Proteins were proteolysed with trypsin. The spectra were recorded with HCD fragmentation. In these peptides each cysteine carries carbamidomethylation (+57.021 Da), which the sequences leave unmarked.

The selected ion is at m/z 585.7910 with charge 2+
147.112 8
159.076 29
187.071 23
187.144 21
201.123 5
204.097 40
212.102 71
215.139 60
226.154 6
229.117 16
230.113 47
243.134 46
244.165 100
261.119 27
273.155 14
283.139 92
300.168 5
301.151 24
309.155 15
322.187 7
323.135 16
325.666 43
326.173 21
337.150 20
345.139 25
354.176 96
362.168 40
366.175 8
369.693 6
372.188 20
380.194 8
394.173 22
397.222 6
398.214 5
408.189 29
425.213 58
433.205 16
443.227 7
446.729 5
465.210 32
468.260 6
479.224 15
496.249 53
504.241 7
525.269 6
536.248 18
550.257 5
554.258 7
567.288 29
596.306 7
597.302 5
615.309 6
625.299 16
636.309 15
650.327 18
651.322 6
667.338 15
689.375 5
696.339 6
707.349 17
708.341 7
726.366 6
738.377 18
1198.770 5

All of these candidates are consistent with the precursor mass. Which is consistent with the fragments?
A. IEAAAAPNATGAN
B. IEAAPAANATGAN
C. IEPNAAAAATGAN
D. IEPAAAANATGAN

Choice C (IEPNAAAAATGAN). Matches (b and y ions) = 6 for A, 6 for B, 10 for C and 6 for D.

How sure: very high
Fragment assignments: 187.071 = y2-NH3; 204.097 = y2; 212.102 = internal ATG-H2O; 215.139 = a2; 230.113 = internal ATG; 243.134 = b2; 261.119 = y3; 283.139 = internal PNA; 301.151 = internal AATG; 345.139 = y4-NH3; 354.176 = internal PNAA; 362.168 = y4; 425.213 = internal PNAAA; 433.205 = y5; 496.249 = internal PNAAAA; 504.241 = y6; 525.269 = b5; 596.306 = b6; 667.338 = b7; 738.377 = b8